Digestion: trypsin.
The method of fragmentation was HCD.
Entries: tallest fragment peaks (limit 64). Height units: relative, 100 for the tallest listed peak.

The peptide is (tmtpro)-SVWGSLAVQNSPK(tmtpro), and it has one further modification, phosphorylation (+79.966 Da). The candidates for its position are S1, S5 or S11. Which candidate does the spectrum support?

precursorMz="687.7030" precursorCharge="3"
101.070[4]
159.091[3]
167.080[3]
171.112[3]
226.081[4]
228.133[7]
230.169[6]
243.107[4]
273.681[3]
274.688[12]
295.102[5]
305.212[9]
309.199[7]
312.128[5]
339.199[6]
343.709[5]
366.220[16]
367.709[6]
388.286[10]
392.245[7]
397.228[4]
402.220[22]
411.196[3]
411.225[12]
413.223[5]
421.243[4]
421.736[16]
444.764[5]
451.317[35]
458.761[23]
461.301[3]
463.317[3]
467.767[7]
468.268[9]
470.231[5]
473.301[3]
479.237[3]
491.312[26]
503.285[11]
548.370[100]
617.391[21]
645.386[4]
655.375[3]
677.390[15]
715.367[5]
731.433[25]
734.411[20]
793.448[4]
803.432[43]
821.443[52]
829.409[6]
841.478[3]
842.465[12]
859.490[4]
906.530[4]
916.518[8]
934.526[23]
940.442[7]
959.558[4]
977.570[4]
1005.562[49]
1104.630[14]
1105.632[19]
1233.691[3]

The evidence from b5 at 821.443, b6 at 934.526 and b7 at 1005.562 fits S11 and not S5. The observation of b2 at 491.312, b5 at 821.443 and b7 at 1005.562 is consistent with S11 and inconsistent with S1. The modification is located at S11, i.e. (tmtpro)-SVWGSLAVQNS(ph)PK(tmtpro).

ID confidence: very strong
Fragment ions: 451.317 y1; 548.370 y2; 274.688 y2++; 715.367 y3; 829.409 y4; 479.237 y5++; 392.245 b1; 491.312 b2; 677.390 b3; 734.411 b4; 821.443 b5; 934.526 b6; 1005.562 b7; 1104.630 b8; 617.391 y3-H3PO4; 309.199 y3-H3PO4++; 731.433 y4-H3PO4; 366.220 y4-H3PO4++; 859.490 y5-H3PO4; 940.442 y5-NH3; 470.231 y5-H2O++; 473.301 b2-H2O; 803.432 b5-H2O; 916.518 b6-H2O; 463.317 a2; 793.448 a5; 906.530 a6; 977.570 a7; 171.112 int(AV); 228.133 int(VQ); 243.107 int(QN); 101.070 imm(Q); 159.091 imm(W); 305.212 whole tag; 1105.632 b8 isotope